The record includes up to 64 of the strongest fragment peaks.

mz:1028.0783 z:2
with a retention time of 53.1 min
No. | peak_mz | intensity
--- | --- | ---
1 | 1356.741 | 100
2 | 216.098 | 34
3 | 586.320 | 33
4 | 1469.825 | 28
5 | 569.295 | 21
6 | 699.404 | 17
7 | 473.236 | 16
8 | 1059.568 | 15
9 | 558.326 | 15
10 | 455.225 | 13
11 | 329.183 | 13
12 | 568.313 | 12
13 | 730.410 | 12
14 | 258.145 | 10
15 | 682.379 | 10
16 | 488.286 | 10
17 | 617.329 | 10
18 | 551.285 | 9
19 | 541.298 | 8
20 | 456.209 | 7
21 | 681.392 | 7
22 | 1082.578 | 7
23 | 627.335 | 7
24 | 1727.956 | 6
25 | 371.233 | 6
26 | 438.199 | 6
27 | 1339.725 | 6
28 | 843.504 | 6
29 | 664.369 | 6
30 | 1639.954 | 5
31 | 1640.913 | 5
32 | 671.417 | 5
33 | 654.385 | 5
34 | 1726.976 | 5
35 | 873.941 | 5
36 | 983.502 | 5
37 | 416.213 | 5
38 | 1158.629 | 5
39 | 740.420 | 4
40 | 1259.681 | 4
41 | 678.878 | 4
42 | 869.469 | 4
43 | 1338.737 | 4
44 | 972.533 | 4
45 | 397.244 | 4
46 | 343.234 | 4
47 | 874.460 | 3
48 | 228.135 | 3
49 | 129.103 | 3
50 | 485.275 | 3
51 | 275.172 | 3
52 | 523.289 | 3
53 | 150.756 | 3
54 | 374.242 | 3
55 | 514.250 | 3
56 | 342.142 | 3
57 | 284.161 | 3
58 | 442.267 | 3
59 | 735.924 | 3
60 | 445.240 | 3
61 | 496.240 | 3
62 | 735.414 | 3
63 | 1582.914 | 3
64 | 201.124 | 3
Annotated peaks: y1-H2O = 129.103, int IS = 201.124, b2 = 216.098, int NI = 228.135, y2-NH3 = 258.145, y2 = 275.172, b3 = 329.183, int ISGI = 371.233, y3 = 374.242, b4 = 416.213, a5 = 445.240, b5-H2O = 455.225, b5-NH3 = 456.209, b5 = 473.236, y4 = 488.286, int PTVSE = 514.250, a6 = 558.326, b6-H2O = 568.313, b6-NH3 = 569.295, b6 = 586.320, y5 = 617.329, int PTVSEI = 627.335, y12^2 = 678.878, b7-H2O = 681.392, b7-NH3 = 682.379, b7 = 699.404, y6 = 730.410, y13^2 = 735.414, y7 = 843.504, y8 = 972.533, y9 = 1059.568, y10 = 1158.629, y11 = 1259.681, y12-H2O = 1338.737, y12-NH3 = 1339.725, y12 = 1356.741, y13 = 1469.825, y14 = 1582.914, y15 = 1639.954, y16 = 1726.976
Assignment: TNISGILPTVSEILENVQK (99%)
Molecular formula: C90H155N23O31
Theoretical neutral mass: 2054.1259 Da
Precursor mass error: +7.8 ppm
Matched intensity: 81%
Bonds covered: 16 of 18
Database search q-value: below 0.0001
Protein: Histidinol dehydrogenase (hisD, P60862)
Species: Methanococcus maripaludis
Measured neutral mass: 2054.142 Da
Order not shown by the fragments: T1-N2, Q18-K19

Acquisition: The study's record names Nitratidesulfovibrio vulgaris str. Hildenborough and Methanococcus maripaludis S2. The sample: treatment: monoculture; material: whole cells; medium: CCMA medium, anaerobic, 37 °C; time: stationary phase. Cleavage enzyme: trypsin. Measured on Orbitrap Exploris 480 (HCD).